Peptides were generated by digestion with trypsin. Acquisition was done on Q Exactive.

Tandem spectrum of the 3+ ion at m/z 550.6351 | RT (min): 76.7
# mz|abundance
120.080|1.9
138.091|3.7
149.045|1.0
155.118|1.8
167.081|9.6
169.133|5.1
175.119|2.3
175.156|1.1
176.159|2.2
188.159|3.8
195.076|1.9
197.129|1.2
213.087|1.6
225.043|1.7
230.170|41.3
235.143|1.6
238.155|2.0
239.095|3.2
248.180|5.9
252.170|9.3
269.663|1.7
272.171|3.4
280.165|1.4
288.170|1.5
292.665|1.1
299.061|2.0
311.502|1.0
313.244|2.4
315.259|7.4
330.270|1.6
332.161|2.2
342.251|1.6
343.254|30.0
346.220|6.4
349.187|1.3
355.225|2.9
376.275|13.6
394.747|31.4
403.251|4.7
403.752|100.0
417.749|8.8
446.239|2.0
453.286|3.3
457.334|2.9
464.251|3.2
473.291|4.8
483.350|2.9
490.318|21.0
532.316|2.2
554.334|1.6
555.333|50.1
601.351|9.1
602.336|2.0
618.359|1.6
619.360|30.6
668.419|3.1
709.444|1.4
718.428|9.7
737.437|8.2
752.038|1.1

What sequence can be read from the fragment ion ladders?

Charge 3+ and m/z 550.6351 put the neutral mass of the precursor at 1648.883 Da.

y series, read from the C-terminus, starting from water plus a proton (19.018):
y1 376.275: +357.257 = K(+229.16)
y2 490.318: +114.043 = N
y3 619.360: +129.042 = E
y4 718.428: +99.068 = V
The gap from the last y ion to the whole peptide (MH+) is 931.46, which corresponds to a gap (residues unknown)

b series, N-terminal end first, starting from the mass of a proton (1.007):
b1 343.254: +342.247 = L/I with the terminal +229.16
b3 555.333: +212.079 = possibly D + P (order not shown)
b4 668.419: +113.086 = L/I

Across the two ladders, b 668.419 to the complement of y 718.428: 264.05 = a gap (residues unknown)

From these steps alone: [+229.1629]-L<gap 212.079>L<gap 264.05>VENK[+229.1629]. I and L are not distinguished.

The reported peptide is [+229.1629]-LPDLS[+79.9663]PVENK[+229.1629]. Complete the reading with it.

212.079 Da is PD, whose residues add up to 212.080.
264.05 Da is S[+79.9663]P, whose residues add up to 264.051.
Whole peptide: calculated 1648.884 Da, measured 1648.883.

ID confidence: 99%
Peak identities:
* 555.333 = b3
* 230.170 = cleaved tag
* 619.360 = y3
* 343.254 = b1
* 490.318 = y2
* 376.275 = y1
* 718.428 = y4
* 601.351 = y3-H2O
* 737.437 = b5-H3PO4
* 315.259 = a1
* 473.291 = y2-NH3
* 668.419 = b4
* 602.336 = y3-NH3